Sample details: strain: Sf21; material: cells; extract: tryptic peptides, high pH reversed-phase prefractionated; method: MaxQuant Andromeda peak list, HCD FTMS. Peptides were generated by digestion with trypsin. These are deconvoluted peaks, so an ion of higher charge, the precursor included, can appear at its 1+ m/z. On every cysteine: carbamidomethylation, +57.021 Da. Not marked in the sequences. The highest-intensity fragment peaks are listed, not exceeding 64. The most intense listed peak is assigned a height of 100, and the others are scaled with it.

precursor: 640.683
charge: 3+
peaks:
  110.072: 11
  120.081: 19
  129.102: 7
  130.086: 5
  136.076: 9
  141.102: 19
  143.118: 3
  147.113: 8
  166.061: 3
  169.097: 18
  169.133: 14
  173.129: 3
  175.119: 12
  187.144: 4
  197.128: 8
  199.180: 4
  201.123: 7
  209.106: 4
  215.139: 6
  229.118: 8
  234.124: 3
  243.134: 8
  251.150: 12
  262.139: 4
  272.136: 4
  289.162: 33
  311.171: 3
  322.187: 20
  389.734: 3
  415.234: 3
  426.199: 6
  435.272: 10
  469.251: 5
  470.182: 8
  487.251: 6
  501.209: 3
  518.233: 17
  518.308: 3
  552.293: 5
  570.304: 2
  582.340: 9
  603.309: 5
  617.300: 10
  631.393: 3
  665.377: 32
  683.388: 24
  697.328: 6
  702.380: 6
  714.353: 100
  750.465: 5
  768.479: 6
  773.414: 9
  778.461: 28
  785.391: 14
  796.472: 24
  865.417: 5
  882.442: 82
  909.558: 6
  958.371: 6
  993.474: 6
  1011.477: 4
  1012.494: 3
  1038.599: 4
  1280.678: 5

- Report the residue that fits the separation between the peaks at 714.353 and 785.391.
  Gap 71.038: alanine (A), residue mass 71.037.

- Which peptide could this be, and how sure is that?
  IHALFTIIEPAPVNDNR, 0.99

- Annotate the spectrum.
  175.119 (y1); 289.162 (y2); 518.233 (y4); 617.300 (y5); 714.353 (y6); 785.391 (y7); 882.442 (y8); 1011.477 (y9); 251.150 (b2); 322.187 (b3); 435.272 (b4); 582.340 (b5); 683.388 (b6); 796.472 (b7); 909.558 (b8); 1038.599 (b9); 272.136 (y2-NH3); 501.209 (y4-NH3); 697.328 (y6-NH3); 865.417 (y8-NH3); 993.474 (y9-H2O); 665.377 (b6-H2O); 778.461 (b7-H2O); 389.734 (b7-H2O^2+); 768.479 (a7); 141.102 (internal-PA-CO); 169.097 (internal-PA); 169.133 (internal-PV-CO); 187.144 (internal-TI-CO); 197.128 (internal-PV); 215.139 (internal-TI); 243.134 (internal-IE); 311.171 (internal-PVN); 426.199 (internal-PVND); 110.072 (H immonium); 120.081 (F immonium)

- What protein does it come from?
  Protein furry isoform X1 (LOC118261721, A0A9R0EGU3, Spodoptera frugiperda), residues 956 to 972; number of other genes with the same peptide: 1.

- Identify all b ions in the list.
  b2, b3, b4, b5, b6, b7, b8 and b9.

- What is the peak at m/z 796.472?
  For m/z 796.472, the assignment is b7: the first 7 residues (IHALFTI), charge 1+.